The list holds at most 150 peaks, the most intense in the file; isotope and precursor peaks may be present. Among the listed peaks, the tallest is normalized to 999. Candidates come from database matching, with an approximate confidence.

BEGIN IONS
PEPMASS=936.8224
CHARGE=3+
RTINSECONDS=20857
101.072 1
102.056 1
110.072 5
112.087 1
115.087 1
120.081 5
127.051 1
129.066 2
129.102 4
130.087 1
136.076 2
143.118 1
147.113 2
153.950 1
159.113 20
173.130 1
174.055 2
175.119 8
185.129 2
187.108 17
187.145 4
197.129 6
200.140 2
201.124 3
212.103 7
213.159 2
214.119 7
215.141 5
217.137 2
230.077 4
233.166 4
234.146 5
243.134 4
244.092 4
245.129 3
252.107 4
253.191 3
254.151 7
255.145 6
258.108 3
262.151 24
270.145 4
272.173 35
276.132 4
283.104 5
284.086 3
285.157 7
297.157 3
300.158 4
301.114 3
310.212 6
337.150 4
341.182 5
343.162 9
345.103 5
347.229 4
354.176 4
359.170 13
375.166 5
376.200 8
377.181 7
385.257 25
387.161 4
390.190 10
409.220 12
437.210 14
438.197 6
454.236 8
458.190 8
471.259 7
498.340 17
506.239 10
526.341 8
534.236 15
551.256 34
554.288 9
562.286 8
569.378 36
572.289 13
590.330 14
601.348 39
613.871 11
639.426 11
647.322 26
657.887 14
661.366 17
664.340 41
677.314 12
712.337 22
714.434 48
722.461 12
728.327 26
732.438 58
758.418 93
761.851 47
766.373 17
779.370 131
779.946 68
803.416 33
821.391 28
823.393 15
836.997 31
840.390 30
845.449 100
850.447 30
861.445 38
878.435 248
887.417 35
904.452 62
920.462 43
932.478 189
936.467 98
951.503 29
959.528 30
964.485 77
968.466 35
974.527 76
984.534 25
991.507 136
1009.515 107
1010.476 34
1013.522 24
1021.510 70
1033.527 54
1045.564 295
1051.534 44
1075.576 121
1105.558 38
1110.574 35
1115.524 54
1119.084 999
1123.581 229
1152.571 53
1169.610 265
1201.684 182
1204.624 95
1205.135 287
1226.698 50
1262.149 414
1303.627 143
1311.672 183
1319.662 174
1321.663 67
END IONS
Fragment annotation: imm(Q) at 101.072, imm(E) at 102.056, imm(R-17) at 112.087, imm(Y) at 136.076, a2 at 159.113, y1 at 175.119, AL internal at 185.129, b2 at 187.108, LT-28 internal at 187.145, PV internal at 197.129, VI internal at 213.159, VN internal at 214.119, LT internal at 215.141, y2-17 at 255.145, ATP internal at 270.145, y2 at 272.173, VNA internal at 285.157, PVI internal at 310.212, y3 at 385.257, b5-17 at 454.236, b5 at 471.259, y4 at 498.340, b6-18 at 554.288, y5 at 569.378, y6 at 732.438, y16^2+ at 964.485, y8 at 974.527, y9 at 1075.576, y19-17^2+ at 1110.574, y19^2+ at 1119.084, y20^2+ at 1169.610, y10 at 1204.624, y21^2+ at 1205.135, y22^2+ at 1262.149, y23^2+ at 1311.672
ID: SVVNATPVILTQMLDETNQYALLPR with a sodium ion in place of a proton (+21.982 Da); the site is not settled [high]
Protein: Cytochrome p450 superfamily protein (BN1205_100900, A0A125YN28)
Position in protein: 312-336
Species: Toxoplasma gondii
Precursor neutral mass: 2807.445 Da

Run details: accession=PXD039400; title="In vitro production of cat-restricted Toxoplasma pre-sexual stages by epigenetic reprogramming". The study covers Homo sapiens and Toxoplasma gondii RH. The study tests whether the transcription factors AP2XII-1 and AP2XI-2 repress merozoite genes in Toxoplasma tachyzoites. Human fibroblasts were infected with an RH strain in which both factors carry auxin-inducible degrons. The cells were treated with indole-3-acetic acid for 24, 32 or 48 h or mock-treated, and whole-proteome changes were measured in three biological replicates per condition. Sample conditions: strain: RH AP2XII-1 mAID / AP2XI-2 mAID; material: infected human foreskin fibroblast cells; genotype: AP2XII-1 and AP2XI-2 conditional double knockdown (auxin-inducible degron); treatment: indole-3-acetic acid (AP2 depletion); time: 48 h; medium: DMEM with 10% fetal bovine serum. Enzyme used for proteolysis: trypsin. Tandem mass spectra were obtained on Q Exactive HF.